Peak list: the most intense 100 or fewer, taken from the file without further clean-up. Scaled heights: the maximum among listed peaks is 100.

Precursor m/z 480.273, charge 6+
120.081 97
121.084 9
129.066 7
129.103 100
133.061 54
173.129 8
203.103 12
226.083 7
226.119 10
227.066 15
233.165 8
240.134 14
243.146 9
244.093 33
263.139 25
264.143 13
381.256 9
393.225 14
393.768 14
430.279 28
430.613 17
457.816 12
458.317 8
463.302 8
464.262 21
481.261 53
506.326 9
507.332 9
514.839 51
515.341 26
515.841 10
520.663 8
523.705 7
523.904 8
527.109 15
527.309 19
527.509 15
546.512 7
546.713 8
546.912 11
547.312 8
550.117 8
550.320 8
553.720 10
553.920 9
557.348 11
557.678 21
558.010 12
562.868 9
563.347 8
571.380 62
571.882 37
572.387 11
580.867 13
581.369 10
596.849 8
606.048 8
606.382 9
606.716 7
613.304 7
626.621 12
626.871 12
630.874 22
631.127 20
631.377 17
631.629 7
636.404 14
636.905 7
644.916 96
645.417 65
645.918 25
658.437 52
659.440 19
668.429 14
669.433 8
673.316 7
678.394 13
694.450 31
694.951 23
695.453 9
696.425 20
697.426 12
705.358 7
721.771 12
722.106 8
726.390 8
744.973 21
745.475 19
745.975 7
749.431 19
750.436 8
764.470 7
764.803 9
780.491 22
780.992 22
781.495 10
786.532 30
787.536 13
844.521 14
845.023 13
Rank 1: (+42.01)-ADQTEKAFQKQATVFLNKKGGLKRK
Probability correct: 98%
Modifications: acetylation on the N-terminus; Matched intensity: 61%; Bond coverage: 11 of 24; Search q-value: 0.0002; Protein: Small ribosomal subunit protein uS17 (LOC113499276, A0A7E5W5J4); Observed mass: 2875.594 Da; Stretches of unproven order: A1-Q9, G20-K25
Fragment matches: [(658.437, "y6"), (786.532, "y7"), (393.768, "y7^2"), (457.816, "y8^2"), (514.839, "y9^2"), (571.380, "y10^2"), (381.256, "y10^3"), (644.916, "y11^2"), (430.279, "y11^3"), (694.450, "y12^2"), (463.302, "y12^3"), (744.973, "y13^2"), (780.491, "y14^2"), (520.663, "y14^3"), (844.521, "y15^2"), (563.347, "y15^3"), (606.048, "y16^3"), (129.103, "y1-H2O"), (506.326, "y9-NH3^2"), (562.868, "y10-NH3^2"), (636.404, "y11-NH3^2"), (243.146, "internal-NK"), (244.093, "internal-DQ"), (120.081, "Imm-F"), (121.084, "Imm-F 13C"), (430.613, "y11^3 13C"), (458.317, "y8^2 13C"), (515.341, "y9^2 13C"), (515.841, "y9^2 13C2"), (571.882, "y10^2 13C"), (572.387, "y10^2 13C2"), (606.382, "y16^3 13C"), (606.716, "y16^3 13C2"), (636.905, "y11-NH3^2 13C"), (645.417, "y11^2 13C"), (645.918, "y11^2 13C2"), (659.440, "y6 13C"), (694.951, "y12^2 13C"), (695.453, "y12^2 13C2"), (745.475, "y13^2 13C"), (745.975, "y13^2 13C2"), (780.992, "y14^2 13C"), (781.495, "y14^2 13C2"), (787.536, "y7 13C"), (845.023, "y15^2 13C")]

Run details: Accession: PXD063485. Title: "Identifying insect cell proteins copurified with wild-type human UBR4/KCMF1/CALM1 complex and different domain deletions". In terms of species, the sample is from Trichoplusia ni. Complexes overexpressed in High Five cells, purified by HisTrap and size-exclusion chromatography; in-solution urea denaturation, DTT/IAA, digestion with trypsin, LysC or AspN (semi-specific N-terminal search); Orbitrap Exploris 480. Sample conditions: strain: High Five cells; material: purified recombinant human UBR4/KCMF1/CALM1 complex with copurified insect proteins; extract: HisTrap affinity and size-exclusion purification. Enzyme used for proteolysis: Asp-N. MS instrument: Orbitrap Exploris 480 | fragmentation: HCD.